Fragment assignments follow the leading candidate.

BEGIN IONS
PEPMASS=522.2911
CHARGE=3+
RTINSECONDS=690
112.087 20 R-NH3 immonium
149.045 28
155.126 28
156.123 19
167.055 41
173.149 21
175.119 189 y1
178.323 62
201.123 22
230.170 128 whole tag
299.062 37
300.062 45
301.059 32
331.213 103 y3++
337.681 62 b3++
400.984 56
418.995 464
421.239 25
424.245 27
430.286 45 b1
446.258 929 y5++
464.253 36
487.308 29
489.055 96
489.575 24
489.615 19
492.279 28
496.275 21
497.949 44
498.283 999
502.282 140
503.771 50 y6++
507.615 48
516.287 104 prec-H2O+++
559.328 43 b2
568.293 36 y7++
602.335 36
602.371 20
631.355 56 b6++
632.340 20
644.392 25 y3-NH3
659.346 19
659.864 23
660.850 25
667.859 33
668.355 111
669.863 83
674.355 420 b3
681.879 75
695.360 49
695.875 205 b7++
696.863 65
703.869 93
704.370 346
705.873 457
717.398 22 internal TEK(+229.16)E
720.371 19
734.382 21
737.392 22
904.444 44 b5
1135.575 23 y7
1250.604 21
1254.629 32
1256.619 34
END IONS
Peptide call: (+229.16)-K(+72.02)EDTEK(+229.16)ER
P(correct): 75%
Precursor neutral mass: 1563.851 Da

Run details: The sample was prepared from Mus musculus. Sample details: strain: C57BL/6J; material: quadriceps muscle; extract: TiO2 phosphopeptide enrichment (acetyl-lysine flow-through); sex: female; mixed groups: young, aged, aged + Corylin, pooled reference. Cleaved with trypsin. MS instrument: Orbitrap Fusion Lumos.